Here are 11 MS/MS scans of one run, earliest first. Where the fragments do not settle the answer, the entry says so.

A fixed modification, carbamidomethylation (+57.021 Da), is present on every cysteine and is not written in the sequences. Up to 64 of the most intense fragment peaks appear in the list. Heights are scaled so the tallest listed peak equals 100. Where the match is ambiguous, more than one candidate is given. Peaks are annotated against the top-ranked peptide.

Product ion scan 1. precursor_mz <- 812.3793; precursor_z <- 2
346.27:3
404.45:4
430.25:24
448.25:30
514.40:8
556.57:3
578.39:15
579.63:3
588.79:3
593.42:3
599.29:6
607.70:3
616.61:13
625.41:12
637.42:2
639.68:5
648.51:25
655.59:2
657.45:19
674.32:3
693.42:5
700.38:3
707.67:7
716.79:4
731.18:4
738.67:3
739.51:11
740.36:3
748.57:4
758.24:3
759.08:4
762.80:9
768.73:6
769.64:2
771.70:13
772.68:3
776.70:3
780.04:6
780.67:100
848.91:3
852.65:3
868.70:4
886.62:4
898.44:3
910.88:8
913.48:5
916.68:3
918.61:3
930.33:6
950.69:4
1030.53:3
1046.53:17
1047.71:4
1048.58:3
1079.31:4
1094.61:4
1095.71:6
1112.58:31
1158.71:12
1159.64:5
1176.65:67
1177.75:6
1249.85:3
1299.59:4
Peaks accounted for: 430.25 (b3-H2O), 448.25 (b3), 578.39 (y5), 648.51 (y11-H2O^2), 657.45 (y11^2), 674.32 (b5), 693.42 (y6), 913.48 (b7-H2O), 1046.53 (b8), 1047.71 (b8 M+1), 1158.71 (y10-H2O), 1176.65 (y10), 1177.75 (y10 M+1)
Best match: FYHPEKEDGM(+15.99)LNK (firm)
Formula: C72H106N18O23S

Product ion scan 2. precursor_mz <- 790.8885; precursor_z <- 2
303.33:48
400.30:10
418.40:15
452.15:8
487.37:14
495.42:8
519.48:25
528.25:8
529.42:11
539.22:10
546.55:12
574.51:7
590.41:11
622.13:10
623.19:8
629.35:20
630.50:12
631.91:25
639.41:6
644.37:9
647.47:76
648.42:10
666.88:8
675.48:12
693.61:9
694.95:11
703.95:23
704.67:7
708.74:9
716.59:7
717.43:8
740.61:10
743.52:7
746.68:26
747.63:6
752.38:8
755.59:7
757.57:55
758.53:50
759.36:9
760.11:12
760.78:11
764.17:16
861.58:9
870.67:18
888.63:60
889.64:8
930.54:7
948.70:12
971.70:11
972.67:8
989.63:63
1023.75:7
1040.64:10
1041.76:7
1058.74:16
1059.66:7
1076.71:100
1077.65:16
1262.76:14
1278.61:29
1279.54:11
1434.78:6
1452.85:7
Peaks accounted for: 303.33 (y2), 400.30 (y3-H2O), 418.40 (y3), 487.37 (b5-H2O), 495.42 (y8^2), 529.42 (y4-NH3), 546.55 (y4), 574.51 (b6-H2O), 629.35 (y5-H2O), 631.91 (y10^2), 647.47 (y5), 648.42 (y5 M+1), 675.48 (y11^2 or b7-H2O), 703.95 (y12^2), 757.57 (y6-H2O), 870.67 (y7-H2O), 888.63 (y7), 889.64 (y7 M+1), 971.70 (y8-H2O), 989.63 (y8), 1058.74 (y9-H2O), 1076.71 (y9), 1077.65 (y9 M+1), 1262.76 (y10), 1278.61 (b12), 1279.54 (b12 M+1), 1434.78 (b13)
Best match: SSGSWSTLQTQDRK (firm)
Formula: C65H105N21O25

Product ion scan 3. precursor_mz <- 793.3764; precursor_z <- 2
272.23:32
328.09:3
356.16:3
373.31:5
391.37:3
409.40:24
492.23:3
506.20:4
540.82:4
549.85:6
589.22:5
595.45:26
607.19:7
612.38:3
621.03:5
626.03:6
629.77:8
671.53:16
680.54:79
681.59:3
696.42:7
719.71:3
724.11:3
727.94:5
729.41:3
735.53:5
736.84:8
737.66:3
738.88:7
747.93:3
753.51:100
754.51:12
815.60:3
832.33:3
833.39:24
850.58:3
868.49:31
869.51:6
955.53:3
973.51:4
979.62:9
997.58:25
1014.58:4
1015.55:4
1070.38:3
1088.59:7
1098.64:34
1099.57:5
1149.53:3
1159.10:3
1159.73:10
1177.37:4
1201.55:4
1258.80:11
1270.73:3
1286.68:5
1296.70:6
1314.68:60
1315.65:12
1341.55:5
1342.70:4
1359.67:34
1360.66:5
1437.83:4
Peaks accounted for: 272.23 (y2), 391.37 (y3-H2O), 409.40 (y3), 549.85 (y9^2), 595.45 (y4), 671.53 (y11-H2O^2), 680.54 (y11^2), 696.42 (y5), 735.53 (y6-H2O), 753.51 (y6), 754.51 (y6 M+1), 815.60 (b7-H2O), 833.39 (b7), 850.58 (y7-H2O), 868.49 (y7), 869.51 (y7 M+1), 973.51 (b9-H2O), 979.62 (y8-H2O), 997.58 (y8), 1098.64 (y9), 1099.57 (y9 M+1), 1159.73 (b10-H2O), 1258.80 (y10), 1286.68 (a11), 1296.70 (b11-H2O), 1314.68 (b11), 1315.65 (b11 M+1), 1359.67 (y11), 1360.66 (y11 M+1)
Best match: IITCTEDGTWHPR (firm)
Formula: C68H104N20O22S

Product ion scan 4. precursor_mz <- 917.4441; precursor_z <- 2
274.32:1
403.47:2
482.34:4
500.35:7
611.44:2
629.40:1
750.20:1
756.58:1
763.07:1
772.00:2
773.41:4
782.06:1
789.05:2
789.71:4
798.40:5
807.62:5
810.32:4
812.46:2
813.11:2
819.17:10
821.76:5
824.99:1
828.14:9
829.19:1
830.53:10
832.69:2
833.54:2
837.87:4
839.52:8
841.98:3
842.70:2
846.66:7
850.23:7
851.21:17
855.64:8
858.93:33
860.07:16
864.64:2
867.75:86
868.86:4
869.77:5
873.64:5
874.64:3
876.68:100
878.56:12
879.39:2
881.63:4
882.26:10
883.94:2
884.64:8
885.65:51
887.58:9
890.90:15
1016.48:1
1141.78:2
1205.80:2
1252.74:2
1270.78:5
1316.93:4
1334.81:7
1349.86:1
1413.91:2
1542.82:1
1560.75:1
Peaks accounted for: 403.47 (y3), 482.34 (b4-H2O), 500.35 (b4), 773.41 (y6), 830.53 (b13^2), 851.21 (y13-H2O^2), 884.64 (y7-H2O), 1205.80 (y9), 1334.81 (y10)
Best match: DRLDEM(+15.99)REQLEEVR (firm)
Formula: C73H124N24O29S

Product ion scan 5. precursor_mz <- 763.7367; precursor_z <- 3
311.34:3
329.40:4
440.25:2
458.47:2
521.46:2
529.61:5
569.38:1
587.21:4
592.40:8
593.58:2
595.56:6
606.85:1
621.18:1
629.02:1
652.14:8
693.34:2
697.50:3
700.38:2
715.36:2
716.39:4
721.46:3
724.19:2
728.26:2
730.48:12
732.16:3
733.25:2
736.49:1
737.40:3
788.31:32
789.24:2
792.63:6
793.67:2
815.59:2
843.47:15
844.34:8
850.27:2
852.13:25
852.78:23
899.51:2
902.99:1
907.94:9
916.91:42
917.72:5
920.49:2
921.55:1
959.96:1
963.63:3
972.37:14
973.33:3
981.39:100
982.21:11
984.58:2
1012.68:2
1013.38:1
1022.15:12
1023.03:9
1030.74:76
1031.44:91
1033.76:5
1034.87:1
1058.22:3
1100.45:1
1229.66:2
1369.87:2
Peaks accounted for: 311.34 (b3-H2O), 329.40 (b3), 592.40 (y5), 593.58 (y5 M+1), 595.56 (y10^2), 652.14 (y11^2), 697.50 (b6-H2O), 715.36 (b6), 716.39 (y12^2), 721.46 (y6), 730.48 (y19^3), 788.31 (y14^2), 792.63 (y7), 793.67 (y7 M+1), 852.13 (y15^2), 907.94 (y16-H2O^2 or y16-NH3^2), 916.91 (y16^2), 920.49 (y8), 921.55 (y8 M+1), 972.37 (y17-H2O^2), 981.39 (y17^2), 1030.74 (y18^2), 1033.76 (y9), 1034.87 (y9 M+1), 1058.22 (b19^2), 1369.87 (b12)
Best match: TKVEEQGSQLRLQAEAFQAR (firm)
Formula: C97H161N31O33

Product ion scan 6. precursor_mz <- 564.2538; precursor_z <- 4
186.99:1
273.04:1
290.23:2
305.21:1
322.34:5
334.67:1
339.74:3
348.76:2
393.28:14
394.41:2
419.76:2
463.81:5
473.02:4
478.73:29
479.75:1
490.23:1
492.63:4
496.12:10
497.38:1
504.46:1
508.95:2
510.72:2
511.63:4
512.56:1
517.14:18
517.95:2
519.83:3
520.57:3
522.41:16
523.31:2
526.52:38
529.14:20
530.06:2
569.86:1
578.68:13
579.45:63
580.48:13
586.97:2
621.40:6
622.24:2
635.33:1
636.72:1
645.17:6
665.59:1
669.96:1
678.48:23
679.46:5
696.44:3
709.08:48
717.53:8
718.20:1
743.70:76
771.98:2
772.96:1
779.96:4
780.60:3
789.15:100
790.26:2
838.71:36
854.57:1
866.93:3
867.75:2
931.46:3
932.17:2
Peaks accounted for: 322.34 (y2), 393.28 (y3), 394.41 (y3 M+1), 419.76 (y7^2), 522.41 (y4), 523.31 (y4 M+1), 526.52 (b14^3), 578.68 (b16^3 or b11-NH3^2), 579.45 (y5), 580.48 (y5 M+1), 678.48 (y6), 679.46 (y6 M+1), 696.44 (b6), 709.08 (b13^2), 789.15 (b14^2), 838.71 (b15^2), 866.93 (b16^2), 931.46 (b17^2)
Best match: SCDHPVPQHGGPFCVGEAFR (firm)
Formula: C97H140N30O29S2

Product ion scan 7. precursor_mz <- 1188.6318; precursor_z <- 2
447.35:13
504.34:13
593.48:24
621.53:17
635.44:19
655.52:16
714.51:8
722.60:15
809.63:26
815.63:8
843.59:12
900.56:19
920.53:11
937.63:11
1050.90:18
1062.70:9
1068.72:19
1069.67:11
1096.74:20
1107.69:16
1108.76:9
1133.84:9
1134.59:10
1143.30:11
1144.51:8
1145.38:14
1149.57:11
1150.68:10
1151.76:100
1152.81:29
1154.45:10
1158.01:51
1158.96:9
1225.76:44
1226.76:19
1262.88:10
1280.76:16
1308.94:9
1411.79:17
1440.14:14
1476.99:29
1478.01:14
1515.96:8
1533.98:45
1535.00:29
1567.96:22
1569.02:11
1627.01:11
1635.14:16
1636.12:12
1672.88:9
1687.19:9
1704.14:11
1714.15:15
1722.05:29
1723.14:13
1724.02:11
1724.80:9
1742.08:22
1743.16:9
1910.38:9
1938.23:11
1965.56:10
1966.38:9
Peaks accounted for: none made
Best match: unassigned

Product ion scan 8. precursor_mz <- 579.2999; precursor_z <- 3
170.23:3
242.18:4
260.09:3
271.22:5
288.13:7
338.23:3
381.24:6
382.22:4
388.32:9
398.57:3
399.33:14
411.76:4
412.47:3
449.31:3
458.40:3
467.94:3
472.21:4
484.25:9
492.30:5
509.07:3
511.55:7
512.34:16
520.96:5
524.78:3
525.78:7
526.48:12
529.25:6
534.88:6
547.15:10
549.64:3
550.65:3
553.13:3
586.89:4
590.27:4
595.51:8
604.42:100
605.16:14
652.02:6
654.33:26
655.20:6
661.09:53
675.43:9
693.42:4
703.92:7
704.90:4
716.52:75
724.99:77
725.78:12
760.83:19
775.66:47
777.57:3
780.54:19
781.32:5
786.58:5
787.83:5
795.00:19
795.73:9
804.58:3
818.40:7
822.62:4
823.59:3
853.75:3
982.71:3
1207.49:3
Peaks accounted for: 242.18 (y2-H2O), 288.13 (b2), 388.32 (y3), 399.33 (b3-NH3), 411.76 (y7^2), 512.34 (b4-NH3), 529.25 (b4), 547.15 (y9-H2O^2 or y9-NH3^2), 595.51 (y10-H2O^2), 604.42 (y5), 661.09 (y11^2), 675.43 (y6), 724.99 (y12^2), 775.66 (y13^2), 795.73 (b13^2), 822.62 (y7), 982.71 (y8), 1207.49 (y10)
Best match: WTQLPQCFATDKLK (firm)
Formula: C79H122N20O22S

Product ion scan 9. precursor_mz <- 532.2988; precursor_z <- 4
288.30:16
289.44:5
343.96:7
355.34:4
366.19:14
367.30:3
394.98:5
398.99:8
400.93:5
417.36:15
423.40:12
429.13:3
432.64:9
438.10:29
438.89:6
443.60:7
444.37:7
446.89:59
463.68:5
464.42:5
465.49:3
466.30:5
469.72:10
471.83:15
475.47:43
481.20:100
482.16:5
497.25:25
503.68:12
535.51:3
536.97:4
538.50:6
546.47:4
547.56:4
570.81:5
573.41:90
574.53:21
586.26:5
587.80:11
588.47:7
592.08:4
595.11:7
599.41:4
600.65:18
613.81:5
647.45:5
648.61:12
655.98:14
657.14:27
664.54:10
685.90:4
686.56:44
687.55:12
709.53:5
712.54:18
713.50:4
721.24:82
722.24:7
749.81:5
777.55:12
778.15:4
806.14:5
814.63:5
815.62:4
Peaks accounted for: 288.30 (y2), 366.19 (b3), 367.30 (b3 M+1), 417.36 (y3), 423.40 (b7^2), 471.83 (b8^2), 481.20 (b12^3), 573.41 (y5), 574.53 (y5 M+1), 587.80 (y15^3), 600.65 (b10^2), 657.14 (b11^2), 686.56 (y6), 687.55 (y6 M+1), 721.24 (b12^2), 777.55 (b13^2), 814.63 (y7)
Best match: HLDTHKLPEQLQIGVELR (good)
Formula: C94H156N28O28

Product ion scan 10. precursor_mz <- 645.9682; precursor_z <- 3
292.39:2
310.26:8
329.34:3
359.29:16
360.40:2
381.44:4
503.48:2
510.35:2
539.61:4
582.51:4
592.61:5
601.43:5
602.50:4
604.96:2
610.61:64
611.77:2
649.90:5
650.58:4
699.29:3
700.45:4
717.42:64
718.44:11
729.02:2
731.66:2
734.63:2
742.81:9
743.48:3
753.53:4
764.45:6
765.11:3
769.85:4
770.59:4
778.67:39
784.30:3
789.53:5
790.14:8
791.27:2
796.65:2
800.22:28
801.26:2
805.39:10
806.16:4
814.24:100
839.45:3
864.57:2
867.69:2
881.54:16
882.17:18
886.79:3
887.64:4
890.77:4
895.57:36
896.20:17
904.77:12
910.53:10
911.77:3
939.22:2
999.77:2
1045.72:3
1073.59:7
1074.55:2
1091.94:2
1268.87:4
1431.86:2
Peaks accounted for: 310.26 (y2), 359.29 (b3), 360.40 (b3 M+1), 381.44 (y3), 592.61 (b10^2), 610.61 (y9^2), 649.90 (b11^2), 699.29 (b7-H2O), 700.45 (b7-NH3), 717.42 (b7 or y11^2), 742.81 (b12^2), 753.53 (y6), 778.67 (b13^2), 789.53 (y13^2), 814.24 (b14^2), 864.57 (b8), 881.54 (y15-H2O^2), 890.77 (y15^2), 895.57 (b15^2)
Best match: RSDGSVDFYRDWAAYK (good)
Formula: C87H122N24O27

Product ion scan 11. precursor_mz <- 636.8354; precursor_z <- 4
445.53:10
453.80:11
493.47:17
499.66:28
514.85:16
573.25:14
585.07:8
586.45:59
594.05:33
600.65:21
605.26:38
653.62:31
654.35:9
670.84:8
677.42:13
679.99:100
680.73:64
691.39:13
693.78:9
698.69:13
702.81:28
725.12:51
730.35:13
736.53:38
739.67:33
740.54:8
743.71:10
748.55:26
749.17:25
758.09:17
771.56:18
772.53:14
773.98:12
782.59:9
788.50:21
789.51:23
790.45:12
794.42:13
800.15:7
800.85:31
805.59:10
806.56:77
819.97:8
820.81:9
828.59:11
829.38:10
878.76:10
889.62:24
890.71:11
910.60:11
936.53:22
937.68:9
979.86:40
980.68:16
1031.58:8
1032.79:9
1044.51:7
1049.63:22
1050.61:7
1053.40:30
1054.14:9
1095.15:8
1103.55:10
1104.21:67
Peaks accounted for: 445.53 (y8^2), 586.45 (y15^3), 594.05 (b10^2), 653.62 (y17^3), 677.42 (y6), 679.99 (y12^2), 736.53 (y19^3), 748.55 (y13^2), 789.51 (b7), 790.45 (b7 M+1), 806.56 (y21^3), 828.59 (b14^2), 878.76 (y15^2), 889.62 (y8), 890.71 (y8 M+1), 936.53 (b8), 937.68 (b8 M+1), 979.86 (y17^2), 1031.58 (b9-H2O), 1049.63 (b9), 1050.61 (b9 M+1), 1053.40 (y18^2), 1103.55 (y19^2)
Best match: KPITFSDFIHPVCLPDKETATK (firm)
Formula: C116H182N28O34S

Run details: The study compares how serum proteins from mouse, pig and human coat (opsonize) polystyrene nanoparticles carrying poly-2-methyl-2-oxazoline or poly-2-ethyl-2-oxazoline, and how this affects uptake by phagocytes. Nanoparticle-bound proteins were identified by label-free, TMT and gel-band proteomics under conditions such as divalent cations, chelators or GlcNAc. Only one run is deposited. Nanoparticles incubated in serum, washed; bound proteins reduced, alkylated, trypsin digested, C18 desalted; nano-LC (3-40% ACN) on LTQ-Orbitrap XL, data-dependent acquisition with top-4 ion-trap CID MS/MS. Proteins were proteolysed with trypsin. The technique used to fragment the peptides was CID. Fragment m/z values are accurate only to about 0.5.